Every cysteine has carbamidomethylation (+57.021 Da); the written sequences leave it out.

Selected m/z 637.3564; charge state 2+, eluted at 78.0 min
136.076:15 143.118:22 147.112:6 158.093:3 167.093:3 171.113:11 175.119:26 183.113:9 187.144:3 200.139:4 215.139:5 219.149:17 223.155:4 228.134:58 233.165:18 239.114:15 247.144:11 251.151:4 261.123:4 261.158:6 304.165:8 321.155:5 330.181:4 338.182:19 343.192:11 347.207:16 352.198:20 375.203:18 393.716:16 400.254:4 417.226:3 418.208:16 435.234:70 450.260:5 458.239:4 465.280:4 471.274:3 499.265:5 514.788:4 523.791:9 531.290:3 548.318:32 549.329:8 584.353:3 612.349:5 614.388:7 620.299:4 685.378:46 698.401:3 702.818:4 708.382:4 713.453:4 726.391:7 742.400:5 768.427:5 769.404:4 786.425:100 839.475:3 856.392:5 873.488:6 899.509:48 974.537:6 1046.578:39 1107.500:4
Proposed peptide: AGVFITHIPYR, 0.99
PTMs: none; Elemental formula: C61H92N16O14; Calculated monoisotopic mass: 1272.6979 Da; Mass error: +0.3 ppm; Matched intensity: 84%; Cleavages seen: 8 of 10; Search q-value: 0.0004; Precursor neutral mass: 1272.698 Da; Order not shown by the fragments: A1-V3
Annotation: 136.076 is Imm-Y, 158.093 is y1-NH3, 175.119 is y1, 187.144 is internal-IT-CO, 200.139 is a3, 215.139 is internal-IT, 219.149 is internal-VF-CO, 223.155 is internal-HI-CO, 228.134 is b3, 233.165 is internal-FI-CO, 239.114 is internal-TH, 247.144 is internal-VF, 251.151 is internal-HI, 261.123 is internal-PY, 261.158 is internal-FI, 304.165 is internal-GVF, 321.155 is y2-NH3, 338.182 is y2, 343.192 is y5(2+), 347.207 is a4, 352.198 is internal-ITH, 375.203 is b4, 393.716 is y6(2+), 417.226 is y3-H2O, 418.208 is y3-NH3, 435.234 is y3, 450.260 is y7(2+), 465.280 is internal-ITHI, 499.265 is internal-FITH, 514.788 is y8-H2O(2+), 523.791 is y8(2+), 531.290 is y4-NH3, 548.318 is y4, 685.378 is y5, 698.401 is a7, 708.382 is b7-H2O, 726.391 is b7, 769.404 is y6-NH3, 786.425 is y6, 839.475 is b8, 899.509 is y7, 1046.578 is y8

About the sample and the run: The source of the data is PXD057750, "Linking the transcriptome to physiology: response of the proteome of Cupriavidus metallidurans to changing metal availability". The sample was sourced from Cupriavidus metallidurans CH34. Peptides were produced with trypsin as the protease. MS instrument: Orbitrap Exploris 480 | fragmentation: HCD.